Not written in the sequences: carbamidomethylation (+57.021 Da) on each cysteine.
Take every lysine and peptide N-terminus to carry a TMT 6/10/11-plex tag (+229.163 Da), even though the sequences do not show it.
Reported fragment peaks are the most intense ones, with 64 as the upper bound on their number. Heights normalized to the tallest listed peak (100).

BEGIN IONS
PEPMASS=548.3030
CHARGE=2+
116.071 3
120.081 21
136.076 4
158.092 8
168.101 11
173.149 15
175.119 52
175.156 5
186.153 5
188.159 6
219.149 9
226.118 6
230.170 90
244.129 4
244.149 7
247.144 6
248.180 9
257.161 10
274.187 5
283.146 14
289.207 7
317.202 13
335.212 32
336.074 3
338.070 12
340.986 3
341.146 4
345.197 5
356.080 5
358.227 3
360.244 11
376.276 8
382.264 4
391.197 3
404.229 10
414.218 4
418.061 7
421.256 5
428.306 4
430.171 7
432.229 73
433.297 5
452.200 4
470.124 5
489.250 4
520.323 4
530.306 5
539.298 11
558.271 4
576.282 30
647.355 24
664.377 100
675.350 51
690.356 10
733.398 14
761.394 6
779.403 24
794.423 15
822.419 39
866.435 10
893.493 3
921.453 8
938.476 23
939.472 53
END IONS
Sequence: SN[Deamidated]GSVFVR 0.99
PTMs: deamidation on N2; Calculated mass: 1094.5923 Da; Precursor mass error: -0.8 ppm; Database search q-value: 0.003; Order not shown by the fragments: none
Peak assignments: 120.081 (Imm-F); 158.092 (y1-NH3+); 175.119 (y1+); 219.149 (int. VF-CO); 226.118 (int. GSV-H2O); 230.170 (tag ion); 244.129 (int. GSV); 247.144 (int. VF); 257.161 (y2-NH3+); 274.187 (y2+); 289.207 (a1+); 317.202 (b1+); 391.197 (int. GSVF); 414.218 (b2-H2O+); 421.256 (y3+); 432.229 (b2+); 489.250 (b3+); 520.323 (y4+); 539.298 (precursor-H2O++); 558.271 (b4-H2O+); 576.282 (b4+); 647.355 (y6-NH3+); 664.377 (y6+); 675.350 (b5+); 761.394 (y7-H2O+); 779.403 (y7+); 794.423 (a6+); 822.419 (b6+)

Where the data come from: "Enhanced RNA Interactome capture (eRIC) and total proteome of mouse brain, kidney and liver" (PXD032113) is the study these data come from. Organism of origin: Mus musculus. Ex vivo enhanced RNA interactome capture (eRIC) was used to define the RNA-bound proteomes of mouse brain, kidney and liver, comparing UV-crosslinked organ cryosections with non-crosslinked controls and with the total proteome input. Protein digestion was performed with trypsin. The instrument was Orbitrap Fusion Lumos.